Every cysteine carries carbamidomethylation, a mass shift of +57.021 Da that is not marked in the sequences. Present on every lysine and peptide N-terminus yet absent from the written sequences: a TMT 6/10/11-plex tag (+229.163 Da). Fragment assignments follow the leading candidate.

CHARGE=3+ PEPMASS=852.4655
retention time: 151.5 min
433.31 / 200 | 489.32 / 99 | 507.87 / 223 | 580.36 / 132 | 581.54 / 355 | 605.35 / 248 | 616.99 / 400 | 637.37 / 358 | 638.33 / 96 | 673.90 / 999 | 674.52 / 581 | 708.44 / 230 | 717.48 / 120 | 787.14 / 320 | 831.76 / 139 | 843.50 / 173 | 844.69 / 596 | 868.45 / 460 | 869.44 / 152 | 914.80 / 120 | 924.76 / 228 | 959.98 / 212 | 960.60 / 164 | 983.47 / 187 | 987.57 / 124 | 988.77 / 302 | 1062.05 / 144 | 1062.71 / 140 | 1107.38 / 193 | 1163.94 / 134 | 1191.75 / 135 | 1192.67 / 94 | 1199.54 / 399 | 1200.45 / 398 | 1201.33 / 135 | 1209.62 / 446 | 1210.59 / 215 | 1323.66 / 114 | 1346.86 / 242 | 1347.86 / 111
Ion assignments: 433.31 y2, 580.36 y3, 637.37 y4, 708.44 y5, 868.45 y6, 983.47 y7, 1209.62 y9, 605.35 y9++, 1323.66 y10, 1107.38 y16++, 507.87 b5++, 581.54 b6++, 616.99 b7++, 1346.86 b8, 673.90 b8++, 787.14 b10++, 844.69 b11++, 924.76 b12++, 959.98 b13++, 988.77 b14++, 1062.05 b15++, 638.33 y4 iso1, 869.44 y6 iso1, 1210.59 y9 iso1, 1347.86 b8 iso1
Sequences that fit: {"LTNKVFANPEDCAGFGK": "99%"}
Precursor mass error: -3.0 ppm; Explained intensity: 71%; Backbone bonds with an ion: 11 of 16; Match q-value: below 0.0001; Protein: Microsomal glutathione S-transferase 1 (Mgst1, P08011); Taxon: Rattus norvegicus; Measured neutral mass: 2554.375 Da

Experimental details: organism=Rattus norvegicus. Experimental condition: strain: Han Wistar (RjHan:WI); time: 12 weeks on diet; diet: CDAA and CSAA animals mixed in one TMT plex. Protein cleavage by trypsin. Measured on Orbitrap Fusion Lumos (CID). Fragments were measured at unit resolution, so match them within 0.5 m/z.